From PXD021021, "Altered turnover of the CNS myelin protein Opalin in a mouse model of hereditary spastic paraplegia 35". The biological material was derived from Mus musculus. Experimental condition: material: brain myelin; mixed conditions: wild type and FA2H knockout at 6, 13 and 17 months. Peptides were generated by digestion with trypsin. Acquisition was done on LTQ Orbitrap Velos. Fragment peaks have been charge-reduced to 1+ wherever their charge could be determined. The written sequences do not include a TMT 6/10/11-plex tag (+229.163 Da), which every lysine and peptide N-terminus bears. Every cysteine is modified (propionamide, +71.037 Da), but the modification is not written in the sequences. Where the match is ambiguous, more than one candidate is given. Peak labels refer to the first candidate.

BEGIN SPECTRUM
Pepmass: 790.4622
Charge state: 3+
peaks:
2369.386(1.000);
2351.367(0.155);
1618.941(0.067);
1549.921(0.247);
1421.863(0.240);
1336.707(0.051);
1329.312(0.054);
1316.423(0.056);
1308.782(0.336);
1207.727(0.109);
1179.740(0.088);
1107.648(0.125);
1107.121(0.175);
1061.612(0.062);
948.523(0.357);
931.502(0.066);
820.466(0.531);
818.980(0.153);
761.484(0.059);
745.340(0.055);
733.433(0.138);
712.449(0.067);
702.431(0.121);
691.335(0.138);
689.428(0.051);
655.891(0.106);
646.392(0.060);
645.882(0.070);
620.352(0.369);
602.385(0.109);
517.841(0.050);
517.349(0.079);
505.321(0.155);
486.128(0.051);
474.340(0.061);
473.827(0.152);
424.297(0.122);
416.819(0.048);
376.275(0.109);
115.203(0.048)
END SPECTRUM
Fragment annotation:
376.275,y1 +K
505.321,y2 +E
620.352,y3 +D
733.433,y4 +I
820.466,y5 +S
948.523,y6 +Q
1061.612,y7 +I
1336.707,y9 +CT
424.297,b3(2+) +KLF
473.827,b4(2+) +V
517.349,b5(2+) +S
1207.727,b6 +C
1308.782,b7 +T
1421.863,b8 +I
1549.921,b9 +Q
818.980,b10(2+) +S
931.502,y6-17
645.882,b7-18(2+)
646.392,b7-17(2+)
702.431,b8-18(2+)
1618.941,b10-18
1179.740,a6
2369.386,prec
Best hit: KLFVSCTIQSIDEK
Certainty: 0.99
Modified residues: only the fixed ones | Precursor mass error: +0.1 ppm | Backbone bonds with an ion: 11 of 13 | Protein's organism: Mus musculus | Measured neutral mass: 2368.365 Da | Order taken from the database: K1-F3